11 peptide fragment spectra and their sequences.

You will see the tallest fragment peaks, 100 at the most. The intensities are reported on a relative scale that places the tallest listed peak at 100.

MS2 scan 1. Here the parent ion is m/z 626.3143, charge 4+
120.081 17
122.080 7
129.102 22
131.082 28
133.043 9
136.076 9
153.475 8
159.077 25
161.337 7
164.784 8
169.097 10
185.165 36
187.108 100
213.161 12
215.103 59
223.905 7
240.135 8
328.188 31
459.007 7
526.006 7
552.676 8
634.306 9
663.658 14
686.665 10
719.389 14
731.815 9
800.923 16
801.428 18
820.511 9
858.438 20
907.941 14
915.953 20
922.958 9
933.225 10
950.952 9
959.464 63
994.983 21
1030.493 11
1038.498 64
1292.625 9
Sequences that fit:
#1 DVLVSASDDYSLRLWGPRTHQS - fairly confident
Fragment annotation:
internal SA-CO 131.082
imm(Y) 136.076
internal SA 159.077
internal VL-CO 185.165
a2 187.108
internal VL 213.161
b2 215.103
b3 328.188
y17+++ 663.658
y12++ 719.389
y13++ 800.923
y13++ isotope 801.428
y14++ 858.438
y15++ 915.953
y16-NH3++ 950.952
y16++ 959.464
y17++ 994.983
y18++ 1038.498

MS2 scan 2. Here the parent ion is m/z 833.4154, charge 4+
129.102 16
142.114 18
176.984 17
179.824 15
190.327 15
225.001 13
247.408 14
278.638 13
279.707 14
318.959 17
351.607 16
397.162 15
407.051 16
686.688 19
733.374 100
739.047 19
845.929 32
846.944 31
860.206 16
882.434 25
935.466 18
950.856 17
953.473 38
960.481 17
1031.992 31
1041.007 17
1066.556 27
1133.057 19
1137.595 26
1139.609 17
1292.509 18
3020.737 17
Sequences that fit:
#1 DIRYEGRLFTVDPQEC(+57.02)TIALASVRSFGTE - fairly confident
Fragment annotation:
b12++ 733.374
b14++ 845.929
y8 882.434
y9-H2O 935.466
y9 953.473
b17-H2O++ 1031.992
y10 1066.556
b19++ 1133.057
y11 1137.595

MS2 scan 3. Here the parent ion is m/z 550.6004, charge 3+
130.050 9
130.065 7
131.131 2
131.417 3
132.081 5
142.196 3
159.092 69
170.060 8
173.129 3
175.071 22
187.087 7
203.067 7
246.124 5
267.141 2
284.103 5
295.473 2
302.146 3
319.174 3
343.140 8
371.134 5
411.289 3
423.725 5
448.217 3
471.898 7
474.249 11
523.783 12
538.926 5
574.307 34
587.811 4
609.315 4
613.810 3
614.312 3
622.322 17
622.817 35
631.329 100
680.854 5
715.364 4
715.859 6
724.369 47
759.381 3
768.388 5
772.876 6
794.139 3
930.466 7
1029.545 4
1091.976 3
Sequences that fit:
#1 DSWNTVTRELERGS - confident
Fragment annotation:
imm(W) 159.092
a2 175.071
b2 203.067
y3-NH3 302.146
y3 319.174
b3-H2O 371.134
y7++ 423.725
y4 448.217
y8++ 474.249
y9++ 523.783
y10++ 574.307
y11-H2O++ 622.322
y11-NH3++ 622.817
y11++ 631.329
y12-H2O++ 715.364
y12-NH3++ 715.859
y12++ 724.369
b13++ 772.876
y8-NH3 930.466

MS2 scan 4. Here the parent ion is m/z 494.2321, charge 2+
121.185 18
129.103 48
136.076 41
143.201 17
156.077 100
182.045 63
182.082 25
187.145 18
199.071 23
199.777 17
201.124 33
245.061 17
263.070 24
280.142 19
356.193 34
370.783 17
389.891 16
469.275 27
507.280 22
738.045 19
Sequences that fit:
#1 DM(+15.99)QQISLH - confident
Fragment annotation:
y1 156.077
b2-CH4SO 199.071
b2-H2O 245.061
b2 263.070
y3 356.193
y4 469.275

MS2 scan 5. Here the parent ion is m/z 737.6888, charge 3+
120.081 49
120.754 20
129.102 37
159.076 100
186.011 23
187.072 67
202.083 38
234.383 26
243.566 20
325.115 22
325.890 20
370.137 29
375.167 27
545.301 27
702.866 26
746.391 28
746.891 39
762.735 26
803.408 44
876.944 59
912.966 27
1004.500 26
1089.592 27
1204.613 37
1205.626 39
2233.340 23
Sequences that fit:
#1 DASNAFNSTVDSTLKRVEDAA - fairly confident
Fragment annotation:
imm(F) 120.081
a2 159.076
b2 187.072
internal SN 202.083
b4-H2O 370.137
y10++ 545.301
y13++ 702.866
y14++ 746.391
y14++ isotope 746.891
y15++ 803.408
y16++ 876.944
y19-NH3++ 1004.500
y10 1089.592
y11 1204.613
y11 isotope 1205.626

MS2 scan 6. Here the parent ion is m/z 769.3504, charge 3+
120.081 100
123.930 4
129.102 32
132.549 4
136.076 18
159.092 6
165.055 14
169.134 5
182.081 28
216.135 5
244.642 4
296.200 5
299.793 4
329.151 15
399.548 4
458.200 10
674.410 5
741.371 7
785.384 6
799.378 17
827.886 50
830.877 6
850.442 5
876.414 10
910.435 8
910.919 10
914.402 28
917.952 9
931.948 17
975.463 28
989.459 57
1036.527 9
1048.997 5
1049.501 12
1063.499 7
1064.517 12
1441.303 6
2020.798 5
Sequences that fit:
#1 DGERPPFDGPPRFEGPPEFY - fairly confident
Fragment annotation:
imm(F) 120.081
imm(Y) 136.076
y1 182.081
y2 329.151
b4 458.200
b7 799.378
b15++ 827.886
b16++ 876.414
b8 914.402
b18++ 989.459

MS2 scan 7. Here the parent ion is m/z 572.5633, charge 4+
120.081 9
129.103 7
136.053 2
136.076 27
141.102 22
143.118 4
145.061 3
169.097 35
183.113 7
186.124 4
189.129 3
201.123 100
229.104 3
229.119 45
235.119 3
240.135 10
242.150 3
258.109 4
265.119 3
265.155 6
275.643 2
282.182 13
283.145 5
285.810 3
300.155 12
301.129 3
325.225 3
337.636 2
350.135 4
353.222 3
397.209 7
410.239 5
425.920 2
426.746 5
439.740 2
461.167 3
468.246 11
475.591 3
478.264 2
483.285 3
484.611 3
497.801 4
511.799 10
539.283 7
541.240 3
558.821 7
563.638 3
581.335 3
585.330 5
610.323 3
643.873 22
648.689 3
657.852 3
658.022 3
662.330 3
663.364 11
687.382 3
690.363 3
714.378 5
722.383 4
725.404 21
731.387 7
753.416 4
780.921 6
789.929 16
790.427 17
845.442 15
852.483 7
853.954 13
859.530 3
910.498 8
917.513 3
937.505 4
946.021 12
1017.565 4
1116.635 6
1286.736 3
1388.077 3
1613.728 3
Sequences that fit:
#1 DLAPALQEYGIVARKPHYFV - confident
Fragment annotation:
imm(F) 120.081
imm(Y) 136.076
internal AP-CO 141.102
internal AP 169.097
a2 201.123
b2 229.119
internal PH 235.119
internal APA 240.135
internal LQ 242.150
internal QE 258.109
y2 265.155
internal LAP 282.182
y4++ 283.145
b3 300.155
internal HY 301.129
internal EYG 350.135
internal LAPA 353.222
b4 397.209
internal PALQ 410.239
b5 468.246
internal PALQE 539.283
y9++ 558.821
b6 581.335
y11++ 643.873
y5 662.330
y17+++ 663.364
y12++ 725.404
y13-H2O++ 780.921
y13++ 789.929
y6 790.427
y14-NH3++ 845.442
y14++ 853.954
y15++ 910.498
y16-NH3++ 937.505
y16++ 946.021
y8 1017.565
y9 1116.635
y11 1286.736

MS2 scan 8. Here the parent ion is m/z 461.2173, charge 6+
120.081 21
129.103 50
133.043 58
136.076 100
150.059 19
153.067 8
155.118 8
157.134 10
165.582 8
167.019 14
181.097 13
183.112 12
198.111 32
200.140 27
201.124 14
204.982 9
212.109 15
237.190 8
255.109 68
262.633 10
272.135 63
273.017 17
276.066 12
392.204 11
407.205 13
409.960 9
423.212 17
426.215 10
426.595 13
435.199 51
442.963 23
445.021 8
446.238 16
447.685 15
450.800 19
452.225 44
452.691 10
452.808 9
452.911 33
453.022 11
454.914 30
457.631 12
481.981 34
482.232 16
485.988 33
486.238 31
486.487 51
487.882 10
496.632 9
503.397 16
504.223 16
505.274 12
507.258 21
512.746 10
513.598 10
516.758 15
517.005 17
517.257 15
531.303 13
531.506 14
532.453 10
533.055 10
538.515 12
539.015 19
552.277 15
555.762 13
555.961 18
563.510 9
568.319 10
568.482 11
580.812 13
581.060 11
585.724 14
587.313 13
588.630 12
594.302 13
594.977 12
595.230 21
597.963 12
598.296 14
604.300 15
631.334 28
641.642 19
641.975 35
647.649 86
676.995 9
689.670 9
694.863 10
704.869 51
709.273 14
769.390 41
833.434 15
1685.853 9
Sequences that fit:
#1 DRYC(+57.02)NIC(+57.02)DKEFTKRAAYQRHM - confident
Fragment annotation:
imm(F) 120.081
imm(C(cam)) 133.043
imm(Y) 136.076
y1 150.059
b2-NH3 255.109
b2 272.135
a3 407.205
b3 435.199
y8++ 516.758
y8++ isotope 517.257
y13+++ 555.961
y9++ 580.812
y14+++ 594.302
b4 595.230
y10++ 631.334
y15+++ 647.649
b16+++ 676.995
y11++ 704.869
b5 709.273
y12++ 769.390
y13++ 833.434

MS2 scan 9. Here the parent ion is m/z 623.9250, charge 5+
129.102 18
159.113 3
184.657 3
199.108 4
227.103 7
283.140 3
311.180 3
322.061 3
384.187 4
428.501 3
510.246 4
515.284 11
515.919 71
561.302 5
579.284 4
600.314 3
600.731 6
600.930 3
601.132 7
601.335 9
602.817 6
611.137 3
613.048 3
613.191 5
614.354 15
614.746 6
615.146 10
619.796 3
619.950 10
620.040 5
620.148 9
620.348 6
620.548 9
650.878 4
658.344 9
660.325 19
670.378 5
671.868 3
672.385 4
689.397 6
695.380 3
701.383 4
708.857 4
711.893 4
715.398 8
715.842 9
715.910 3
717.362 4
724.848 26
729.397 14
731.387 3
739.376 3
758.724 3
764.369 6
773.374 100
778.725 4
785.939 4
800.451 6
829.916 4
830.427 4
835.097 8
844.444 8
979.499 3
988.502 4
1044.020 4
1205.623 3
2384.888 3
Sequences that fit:
#1 DGKTLVSVTKEGLELPEDEEEKKKREE - confident
Fragment annotation:
internal PE-CO 199.108
internal PE 227.103
b3-H2O 283.140
b4-H2O 384.187
b5 515.284
y12+++ 515.919
y4 561.302
y9++ 602.817
b6 614.354
y10++ 660.325
y5 689.397
b7 701.383
y11-H2O++ 715.842
y11++ 724.848
b14++ 729.397
y12-H2O++ 764.369
y12++ 773.374
b15++ 785.939
b8 800.451
y13++ 829.916
y16++ 979.499
y17++ 1044.020

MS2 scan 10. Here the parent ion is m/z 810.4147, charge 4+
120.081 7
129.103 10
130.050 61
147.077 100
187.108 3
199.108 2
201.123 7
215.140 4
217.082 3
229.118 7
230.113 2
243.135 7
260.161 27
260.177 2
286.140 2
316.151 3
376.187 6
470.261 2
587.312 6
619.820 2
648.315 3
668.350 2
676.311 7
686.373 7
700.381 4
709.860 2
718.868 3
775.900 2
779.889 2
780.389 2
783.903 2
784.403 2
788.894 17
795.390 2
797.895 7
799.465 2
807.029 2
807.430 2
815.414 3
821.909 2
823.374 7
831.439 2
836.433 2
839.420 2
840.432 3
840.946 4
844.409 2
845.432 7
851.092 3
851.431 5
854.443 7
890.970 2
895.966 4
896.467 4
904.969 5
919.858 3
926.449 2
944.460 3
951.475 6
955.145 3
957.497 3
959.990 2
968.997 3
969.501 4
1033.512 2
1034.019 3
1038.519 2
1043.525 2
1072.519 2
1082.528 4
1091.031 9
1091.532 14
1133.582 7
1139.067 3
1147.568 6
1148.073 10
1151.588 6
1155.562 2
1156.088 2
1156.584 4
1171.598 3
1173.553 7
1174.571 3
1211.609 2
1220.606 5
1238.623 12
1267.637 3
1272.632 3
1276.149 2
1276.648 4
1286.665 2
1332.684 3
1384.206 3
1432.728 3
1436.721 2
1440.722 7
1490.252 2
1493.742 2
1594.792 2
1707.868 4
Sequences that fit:
#1 DLFYHFKSISPTGTITQEDIKEITDVLQ - confident
Fragment annotation:
imm(F) 120.081
y1-NH3 130.050
y1 147.077
internal PT 199.108
a2 201.123
internal TI 215.140
internal TD 217.082
b2 229.118
internal TQ 230.113
y2-NH3 243.135
y2 260.161
internal SPT 286.140
internal TDV 316.151
b3 376.187
internal PTGTI 470.261
y10++ 587.312
b10++ 619.820
a5 648.315
b11++ 668.350
b5 676.311
b12-H2O++ 709.860
b12++ 718.868
b14-H2O++ 788.894
b14++ 797.895
b6 823.374
b15-H2O++ 845.432
b22+++ 851.092
b22+++ isotope 851.431
b15++ 854.443
b16-H2O++ 895.966
b16-NH3++ 896.467
b16++ 904.969
b7 951.475
b17-H2O++ 959.990
b17++ 968.997
b17++ isotope 969.501
b18++ 1033.512
b18++ isotope 1034.019
b8 1038.519
b19-NH3++ 1082.528
b19++ 1091.031
b19++ isotope 1091.532
b9-H2O 1133.582
b20-NH3++ 1139.067
b20++ 1147.568
b20++ isotope 1148.073
b9 1151.588
b21++ 1211.609
b10-H2O 1220.606
b10 1238.623
b22-NH3++ 1267.637
b22++ 1276.149
b22++ isotope 1276.648
b23++ 1332.684
b12 1436.721
b25++ 1440.722
b26++ 1490.252
b13 1493.742
b14 1594.792
b15 1707.868

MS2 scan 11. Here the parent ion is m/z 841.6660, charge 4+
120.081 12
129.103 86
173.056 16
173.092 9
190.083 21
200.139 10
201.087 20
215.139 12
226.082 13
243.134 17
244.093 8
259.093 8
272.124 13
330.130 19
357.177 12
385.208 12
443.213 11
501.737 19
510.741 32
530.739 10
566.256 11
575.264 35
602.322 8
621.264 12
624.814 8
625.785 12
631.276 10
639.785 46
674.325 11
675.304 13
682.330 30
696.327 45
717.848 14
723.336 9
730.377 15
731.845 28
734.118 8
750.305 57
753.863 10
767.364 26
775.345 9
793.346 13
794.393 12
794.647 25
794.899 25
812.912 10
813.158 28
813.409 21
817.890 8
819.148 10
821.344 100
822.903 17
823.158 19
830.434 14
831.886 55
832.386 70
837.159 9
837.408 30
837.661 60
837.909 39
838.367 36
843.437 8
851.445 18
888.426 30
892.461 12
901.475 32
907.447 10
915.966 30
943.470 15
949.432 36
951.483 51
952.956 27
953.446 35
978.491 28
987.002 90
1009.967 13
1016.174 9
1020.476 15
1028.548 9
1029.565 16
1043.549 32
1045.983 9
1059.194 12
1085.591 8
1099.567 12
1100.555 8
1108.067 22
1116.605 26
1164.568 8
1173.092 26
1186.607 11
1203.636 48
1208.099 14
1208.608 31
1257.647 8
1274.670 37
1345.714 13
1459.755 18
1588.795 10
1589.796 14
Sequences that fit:
#1 DYRDAEAKAEEIAAEIENAASSKARIELENG - confident
Fragment annotation:
y2-NH3 173.056
internal AE-CO 173.092
y2 190.083
internal AK 200.139
internal AE 201.087
internal EI-CO 215.139
internal EN-H2O 226.082
internal EI 243.134
internal EN 244.093
internal EE 259.093
internal AEA 272.124
internal AEE 330.130
internal IEN 357.177
internal EIAA 385.208
internal AEEI 443.213
b9-H2O++ 501.737
b9++ 510.741
b10-H2O++ 566.256
b10++ 575.264
y11++ 602.322
b5 621.264
b11-NH3++ 631.276
b11++ 639.785
b12++ 696.327
b13-NH3++ 723.336
y14++ 730.377
b13++ 731.845
b6 750.305
b14++ 767.364
a7 793.346
y15++ 794.899
y30++++ 812.912
y30++++ isotope 813.158
y7-NH3 813.409
b7 821.344
y7 830.434
b15++ 831.886
b15++ isotope 832.386
prec-H2O++++ 837.159
prec-NH3++++ 837.408
prec-NH3++++ isotope 837.661
prec-NH3++++ 2nd isotope 837.909
y16++ 851.445
b16++ 888.426
y8 901.475
y17-NH3++ 907.447
y17++ 915.966
b8 949.432
y18++ 951.483
b17++ 952.956
y19-NH3++ 978.491
y19++ 987.002
b18++ 1009.967
b9 1020.476
y9 1029.565
y20++ 1043.549
y10-NH3 1099.567
y21++ 1108.067
y10 1116.605
y11-NH3 1186.607
y11 1203.636
y23++ 1208.099
y23++ isotope 1208.608
y12-NH3 1257.647
y12 1274.670
y13 1345.714
y14 1459.755
y15 1588.795
y15 isotope 1589.796

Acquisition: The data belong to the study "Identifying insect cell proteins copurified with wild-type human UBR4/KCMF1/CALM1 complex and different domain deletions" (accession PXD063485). The sample was taken from Trichoplusia ni. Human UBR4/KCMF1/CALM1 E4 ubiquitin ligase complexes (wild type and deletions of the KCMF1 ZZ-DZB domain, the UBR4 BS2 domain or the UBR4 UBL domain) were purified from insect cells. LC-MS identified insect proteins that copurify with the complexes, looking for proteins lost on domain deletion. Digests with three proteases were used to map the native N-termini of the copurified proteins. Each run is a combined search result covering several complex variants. Sample conditions: strain: High Five cells; material: purified recombinant human UBR4/KCMF1/CALM1 complex with copurified insect proteins; extract: HisTrap affinity and size-exclusion purification. Peptides were generated by digestion with Asp-N. Fragment spectra were generated by HCD and measured on Orbitrap Exploris 480.